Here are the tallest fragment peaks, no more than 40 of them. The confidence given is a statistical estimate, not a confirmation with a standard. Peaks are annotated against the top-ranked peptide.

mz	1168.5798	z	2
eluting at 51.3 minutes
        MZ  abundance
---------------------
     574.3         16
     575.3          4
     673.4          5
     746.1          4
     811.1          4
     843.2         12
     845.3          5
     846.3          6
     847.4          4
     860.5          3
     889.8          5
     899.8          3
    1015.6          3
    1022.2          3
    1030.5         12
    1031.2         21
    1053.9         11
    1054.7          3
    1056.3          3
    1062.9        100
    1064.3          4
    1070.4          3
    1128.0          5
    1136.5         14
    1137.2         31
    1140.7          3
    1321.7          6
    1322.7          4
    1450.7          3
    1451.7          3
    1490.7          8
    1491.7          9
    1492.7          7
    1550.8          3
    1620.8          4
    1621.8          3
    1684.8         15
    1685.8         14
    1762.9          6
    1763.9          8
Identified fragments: 1062.9 y21(2+); 574.3 y5; 1684.8 y16; 1685.8 y16 isotope; 843.2 y16(2+); 1030.5 y10; 1490.7 b15-NH3; 1763.9 b18 isotope; 1762.9 b18; 1321.7 y13; 673.4 y6; 575.3 y5 isotope; 1322.7 y13 isotope; 1015.6 b10; 1450.7 y14; 1451.7 y14 isotope
Peptide candidates:
  LVPGTALPHEGSM[Oxidation]NSGVVPAC[Carbamidomethyl]AR - 90%
Mods: oxidation on M13 and carbamidomethylation on C21 | Calculated mass: 2335.1413 Da | Backbone bonds with an ion: 7 of 22 | Organism: Homo sapiens | Termini: one end was not made by the enzyme | Stretches of unproven order: L1-V2, P3-L7, P8-H9, G11-M13, N14-V17, P19-R23

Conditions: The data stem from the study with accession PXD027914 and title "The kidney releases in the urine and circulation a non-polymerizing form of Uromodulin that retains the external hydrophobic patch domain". The sample was taken from Homo sapiens. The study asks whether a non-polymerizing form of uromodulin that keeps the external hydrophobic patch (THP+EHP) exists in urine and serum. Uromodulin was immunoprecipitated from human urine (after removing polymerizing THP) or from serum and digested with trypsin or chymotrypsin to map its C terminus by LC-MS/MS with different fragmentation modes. Sample details: method: Orbitrap Fusion Lumos, chymotrypsin digest, CID. The digesting enzyme was chymotrypsin. Fragmentation technique: CID. Fragment m/z values are accurate only to about 0.5.